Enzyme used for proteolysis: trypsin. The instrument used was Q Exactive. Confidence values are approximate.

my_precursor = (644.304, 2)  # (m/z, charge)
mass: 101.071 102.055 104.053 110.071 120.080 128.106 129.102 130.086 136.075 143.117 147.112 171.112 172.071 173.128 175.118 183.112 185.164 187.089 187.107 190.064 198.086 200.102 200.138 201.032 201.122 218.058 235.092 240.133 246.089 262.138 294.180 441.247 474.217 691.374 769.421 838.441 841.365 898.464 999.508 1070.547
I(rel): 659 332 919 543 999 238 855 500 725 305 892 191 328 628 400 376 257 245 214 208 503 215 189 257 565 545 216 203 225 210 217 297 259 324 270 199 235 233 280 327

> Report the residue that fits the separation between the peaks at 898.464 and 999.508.
The step is 101.044; threonine (T) has residue mass 101.048 and matches it.

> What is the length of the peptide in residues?
Peptide length = 11 residues.

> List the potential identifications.
GC(cam)ATESLQFFK 0.99

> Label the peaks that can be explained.
147.112 (y1); 294.180 (y2); 441.247 (y3); 769.421 (y6); 898.464 (y7); 999.508 (y8); 1070.547 (y9); 218.058 (b2); 129.102 (y1-H2O); 130.086 (y1-NH3); 190.064 (a2); 101.071 (imm(Q)); 102.055 (imm(E)); 120.080 (imm(F))

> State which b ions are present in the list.
b2.